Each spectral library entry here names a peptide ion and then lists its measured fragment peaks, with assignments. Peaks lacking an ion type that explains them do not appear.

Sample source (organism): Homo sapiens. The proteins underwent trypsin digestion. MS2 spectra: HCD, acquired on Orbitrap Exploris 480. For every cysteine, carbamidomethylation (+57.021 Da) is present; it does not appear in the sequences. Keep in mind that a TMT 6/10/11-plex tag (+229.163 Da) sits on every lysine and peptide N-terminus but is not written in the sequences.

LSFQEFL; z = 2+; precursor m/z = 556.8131
```text
120.0808 = 100 (F immonium)
132.1022 = 5 (y1)
230.1697 = 12 (whole tag)
279.1707 = 5 (y2)
315.2586 = 3 (a1)
343.2538 = 8 (b1)
412.2753 = 4 (b2-H2O)
430.2863 = 21 (b2)
549.3618 = 10 (a3)
559.3484 = 3 (b3-H2O)
577.3542 = 27 (b3)
677.4218 = 11 (a4)
705.4134 = 29 (b4)
806.4608 = 13 (a5)
834.4591 = 20 (b5)
```
Confidence: 0.98

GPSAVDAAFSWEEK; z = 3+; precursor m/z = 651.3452
```text
120.0806 = 100 (F immonium)
159.0914 = 34 (W immonium)
215.1028 = 12 (int. VD)
230.1705 = 53 (whole tag)
376.2756 = 61 (y1)
487.3067 = 8 (y2-H2O)
505.3171 = 50 (y2)
542.3097 = 22 (b4)
616.3490 = 7 (y3-H2O)
634.3613 = 26 (y3)
641.3828 = 8 (b5)
756.4097 = 26 (b6)
820.4391 = 7 (y4)
827.4431 = 12 (b7)
898.4808 = 13 (b8)
```
Confidence: 0.99